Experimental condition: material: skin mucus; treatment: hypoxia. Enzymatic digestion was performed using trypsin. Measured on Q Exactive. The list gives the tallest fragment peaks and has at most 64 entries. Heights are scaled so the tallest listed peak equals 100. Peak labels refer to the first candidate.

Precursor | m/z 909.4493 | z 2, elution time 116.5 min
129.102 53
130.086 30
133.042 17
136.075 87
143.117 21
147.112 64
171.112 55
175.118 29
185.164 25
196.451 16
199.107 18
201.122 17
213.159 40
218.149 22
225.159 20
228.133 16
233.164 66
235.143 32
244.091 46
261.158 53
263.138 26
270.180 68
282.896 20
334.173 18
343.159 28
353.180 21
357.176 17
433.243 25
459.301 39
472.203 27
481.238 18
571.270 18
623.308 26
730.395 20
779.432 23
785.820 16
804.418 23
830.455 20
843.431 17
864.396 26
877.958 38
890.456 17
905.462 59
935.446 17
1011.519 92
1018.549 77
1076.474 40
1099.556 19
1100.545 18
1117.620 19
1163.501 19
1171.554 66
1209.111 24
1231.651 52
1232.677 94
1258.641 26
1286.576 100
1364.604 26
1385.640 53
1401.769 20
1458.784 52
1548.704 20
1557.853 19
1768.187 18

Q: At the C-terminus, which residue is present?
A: Arginine (R).

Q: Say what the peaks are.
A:
  175.118 y1 +R
  843.431 y7
  1011.519 y9 +PA
  1171.554 y10 +C(+57.02)
  1286.576 y11 +D
  1385.640 y12 +V
  1548.704 y13 +Y
  171.112 b2 +VA
  270.180 b3 +V
  433.243 b4 +Y
  143.117 a2
  334.173 internal AVY
  133.042 Imm-C(cam)
  136.075 Imm-Y

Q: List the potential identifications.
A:
1. VAVYVDC(+57.02)PAGTLSFYR - 99%

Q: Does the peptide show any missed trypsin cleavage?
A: None.

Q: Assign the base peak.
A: The identity of the m/z 1286.576 peak is y11: the last 11 residues (DCPAGTLSFYR), charge 1+.

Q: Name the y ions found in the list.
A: y1, y7, y9, y10, y11, y12 and y13.

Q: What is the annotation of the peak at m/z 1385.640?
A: The ion observed at m/z 1385.640 is y12. It represents the last 12 residues (VDCPAGTLSFYR), charge 1+.